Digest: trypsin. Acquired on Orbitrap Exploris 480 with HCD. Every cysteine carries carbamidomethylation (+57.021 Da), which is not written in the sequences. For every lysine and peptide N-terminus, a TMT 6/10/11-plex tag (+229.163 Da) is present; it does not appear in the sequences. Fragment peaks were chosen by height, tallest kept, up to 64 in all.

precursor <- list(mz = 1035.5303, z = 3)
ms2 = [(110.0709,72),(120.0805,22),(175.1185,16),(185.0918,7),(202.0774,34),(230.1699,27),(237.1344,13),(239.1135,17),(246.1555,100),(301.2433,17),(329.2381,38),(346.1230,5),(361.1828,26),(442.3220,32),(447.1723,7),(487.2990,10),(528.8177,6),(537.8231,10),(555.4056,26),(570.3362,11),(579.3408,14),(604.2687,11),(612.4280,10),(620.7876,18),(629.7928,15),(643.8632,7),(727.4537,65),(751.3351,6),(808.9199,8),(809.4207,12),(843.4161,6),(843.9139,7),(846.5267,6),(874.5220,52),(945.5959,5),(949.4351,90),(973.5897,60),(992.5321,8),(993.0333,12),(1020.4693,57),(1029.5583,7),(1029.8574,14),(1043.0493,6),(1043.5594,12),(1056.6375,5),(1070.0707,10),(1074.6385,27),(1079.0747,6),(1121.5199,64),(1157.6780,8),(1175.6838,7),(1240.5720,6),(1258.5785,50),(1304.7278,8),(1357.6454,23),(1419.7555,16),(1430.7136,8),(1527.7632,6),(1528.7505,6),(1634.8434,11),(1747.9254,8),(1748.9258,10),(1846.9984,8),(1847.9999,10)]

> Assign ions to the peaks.
y2 246.1555, y9 949.4351, immonium H 110.0709, b5 727.4537, y11 1121.5199, b7 973.5897, y10 1020.4693, b6 874.5220, y12 1258.5785, b1 329.2381, b2 442.3220, cleaved tag 230.1699, b8 1074.6385, b3 555.4056, y3 361.1828, y13 1357.6454, immonium F 120.0805, y12-H2O++ 620.7876, a1 301.2433, int. HT 239.1135, b11 1419.7555, y1 175.1185, y12++ 629.7928, p-NH3+++ 1029.8574, int. VH 237.1344, b17++ 13C 993.0333, b18++ 13C 1043.5594, b14 1634.8434, y6 604.2687, b16 13C 1847.9999, b15 13C 1748.9258, b4 612.4280, b17++ 992.5321, b10 1304.7278, b16 1846.9984, b9-H2O 1157.6780, b15 1747.9254, int. TTED 447.1723, b9 1175.6838, y17++ 13C 843.9139, y12-H2O 1240.5720, y7 751.3351, y15 1527.7632, y17++ 843.4161, b18++ 1043.0493, a6 846.5267, a7 945.5959, int. TED 346.1230

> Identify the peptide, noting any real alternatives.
{"VILGDFVTTEDGTGIVHTAPTFGADDAR": 0.99}